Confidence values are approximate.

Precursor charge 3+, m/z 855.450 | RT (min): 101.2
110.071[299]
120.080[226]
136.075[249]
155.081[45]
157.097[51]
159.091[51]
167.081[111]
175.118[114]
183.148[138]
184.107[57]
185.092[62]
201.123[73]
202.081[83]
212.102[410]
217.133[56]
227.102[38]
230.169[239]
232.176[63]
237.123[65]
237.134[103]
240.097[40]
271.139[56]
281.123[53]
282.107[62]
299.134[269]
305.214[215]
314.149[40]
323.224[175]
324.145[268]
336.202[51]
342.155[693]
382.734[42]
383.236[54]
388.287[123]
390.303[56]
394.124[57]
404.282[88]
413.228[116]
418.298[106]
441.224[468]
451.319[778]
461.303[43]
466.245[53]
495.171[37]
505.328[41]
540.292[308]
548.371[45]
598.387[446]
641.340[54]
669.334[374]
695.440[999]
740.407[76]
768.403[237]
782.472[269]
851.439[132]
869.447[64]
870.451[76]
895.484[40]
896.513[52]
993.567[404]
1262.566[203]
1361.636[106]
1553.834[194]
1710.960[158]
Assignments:
ion	m/z
immonium H	110.071
immonium F	120.080
immonium Y	136.075
internal SP-CO	157.097
internal SP-H2O	167.081
internal PN-CO	184.107
internal SP	185.092
internal VT	201.123
internal NS	202.081
internal PN	212.102
internal HV	237.134
internal PNS-H2O	281.123
internal PNS	299.134
whole tag	305.214
b3-H2O	324.145
internal HVV	336.202
b3	342.155
y4-H2O(2+)	382.734
internal YDD	394.124
a4	413.228
b4	441.224
y1	451.319
internal TYDD	495.171
b5	540.292
y2	598.387
a6	641.340
b6	669.334
y3	695.440
a7	740.407
b7	768.403
y4	782.472
b8-H2O	851.439
b8	869.447
y5	896.513
y6	993.567
b11	1262.566
b12	1361.636
Peptide call: GFHVVEVTYDDVPIPNSPFK(tmtpro)
Probability correct: 99%
Mods: a TMTpro tag on K20
Chemical formula: C114[13C]7H179N25[15N]2O34
Calculated mass: 2563.3283 Da
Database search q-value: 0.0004
Protein match: Filamin-B (Flnb, Q80X90)
Residues whose order the peaks leave open: G1-H3, Y9-D11, P13-I14

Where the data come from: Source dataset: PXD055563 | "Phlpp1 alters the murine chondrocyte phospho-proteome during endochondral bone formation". Taxon: Mus musculus. Recorded for this sample: material: chondrocytes; extract: total protein (unenriched); fraction: 10. The digesting enzyme was trypsin. Acquisition instrument: Orbitrap Fusion Lumos.